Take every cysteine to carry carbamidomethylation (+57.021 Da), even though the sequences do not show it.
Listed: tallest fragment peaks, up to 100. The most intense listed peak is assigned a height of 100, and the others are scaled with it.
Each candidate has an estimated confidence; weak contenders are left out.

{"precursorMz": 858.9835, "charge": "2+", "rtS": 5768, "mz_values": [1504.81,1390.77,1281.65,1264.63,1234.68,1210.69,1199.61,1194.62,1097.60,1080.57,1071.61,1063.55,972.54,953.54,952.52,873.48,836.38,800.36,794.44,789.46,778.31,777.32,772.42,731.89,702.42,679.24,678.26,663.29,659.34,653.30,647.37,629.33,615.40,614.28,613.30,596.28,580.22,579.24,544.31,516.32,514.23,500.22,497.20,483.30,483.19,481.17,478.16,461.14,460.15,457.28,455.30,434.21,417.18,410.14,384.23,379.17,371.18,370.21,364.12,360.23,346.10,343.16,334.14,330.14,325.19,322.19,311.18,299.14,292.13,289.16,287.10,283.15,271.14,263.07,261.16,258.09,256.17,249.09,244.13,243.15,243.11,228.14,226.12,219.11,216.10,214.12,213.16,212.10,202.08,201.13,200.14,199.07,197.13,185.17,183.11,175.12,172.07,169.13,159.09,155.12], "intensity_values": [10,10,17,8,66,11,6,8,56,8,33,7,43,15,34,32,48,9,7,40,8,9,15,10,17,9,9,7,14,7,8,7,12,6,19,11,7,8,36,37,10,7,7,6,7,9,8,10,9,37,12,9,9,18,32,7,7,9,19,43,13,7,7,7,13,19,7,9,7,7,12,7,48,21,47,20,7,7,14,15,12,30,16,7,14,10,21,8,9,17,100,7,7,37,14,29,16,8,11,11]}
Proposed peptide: LVNGVYVVTLDSPNVK
How sure: fair
Also possible: LVNGVYVVTLDSPVNK (speculative)
These differ by one swap of neighbours.
Precursor neutral mass: 1715.952 Da
Fragment assignments for the first candidate: 185.17: a2, 213.16: b2, 271.14: internal-VNG, 299.14: internal-SPN, 311.18: internal-PNV, 360.23: y3, 370.21: internal-VNGV, 384.23: b4, 434.21: internal-NGVY, 455.30: a5, 457.28: y4, 483.30: b5, 544.31: y5, 629.33: b6-NH3, 659.34: y6, 772.42: y7, 873.48: y8, 972.54: y9, 1071.61: y10, 1234.68: y11, 1390.77: y13, 1504.81: y14

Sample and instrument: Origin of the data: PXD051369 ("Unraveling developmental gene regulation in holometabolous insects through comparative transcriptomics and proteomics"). Sample species: Bombyx mori. Conditions of this sample: material: whole animal; time: egg, freshly laid (white); stage: egg. Protease used: trypsin. Spectra from Orbitrap Exploris 480, fragmentation method HCD.